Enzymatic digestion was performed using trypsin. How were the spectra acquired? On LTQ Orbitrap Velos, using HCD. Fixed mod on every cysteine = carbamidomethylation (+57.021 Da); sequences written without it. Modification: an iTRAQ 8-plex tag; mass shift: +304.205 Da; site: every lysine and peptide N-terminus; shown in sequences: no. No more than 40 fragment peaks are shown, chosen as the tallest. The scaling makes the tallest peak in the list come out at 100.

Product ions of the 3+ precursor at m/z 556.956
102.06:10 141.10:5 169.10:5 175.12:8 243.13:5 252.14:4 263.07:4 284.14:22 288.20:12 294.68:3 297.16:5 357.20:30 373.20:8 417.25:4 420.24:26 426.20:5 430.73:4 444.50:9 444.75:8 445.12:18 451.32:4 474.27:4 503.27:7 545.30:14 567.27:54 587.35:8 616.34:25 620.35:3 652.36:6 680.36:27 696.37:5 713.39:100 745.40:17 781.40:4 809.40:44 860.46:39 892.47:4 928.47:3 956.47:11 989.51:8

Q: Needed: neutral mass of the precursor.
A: Taking the proton mass 1.00728 off the m/z and then multiplying by 3 gives 1667.846 Da.

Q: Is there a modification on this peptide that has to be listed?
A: Yes (oxidation on M2).

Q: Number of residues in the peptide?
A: 11 residues long.

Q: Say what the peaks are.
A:
- E immonium, 102.06
- internal PA-CO, 141.10
- internal PA, 169.10
- y(1), 175.12
- internal LE, 243.13
- y(2), 288.20
- internal PAQ, 297.16
- y(6)^2, 357.20
- y(3), 417.25
- b(1), 420.24
- internal PAQE, 426.20
- y(7)^2, 430.73
- b(2)-CH4SO, 503.27
- y(4), 545.30
- b(2), 567.27
- y(5), 616.34
- a(3), 652.36
- b(3), 680.36
- y(6)-NH3, 696.37
- y(6), 713.39
- b(4)-CH4SO, 745.40
- a(4), 781.40
- b(4), 809.40
- y(7), 860.46
- b(5)-CH4SO, 892.47
- a(5), 928.47
- b(5), 956.47
- y(8), 989.51

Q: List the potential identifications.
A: DM[Oxidation]LEFPAQELR
Assignment confidence: very strong
Competing matches: n/a

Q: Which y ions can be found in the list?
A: y1, y2, y3, y4, y5, y6, y7 and y8.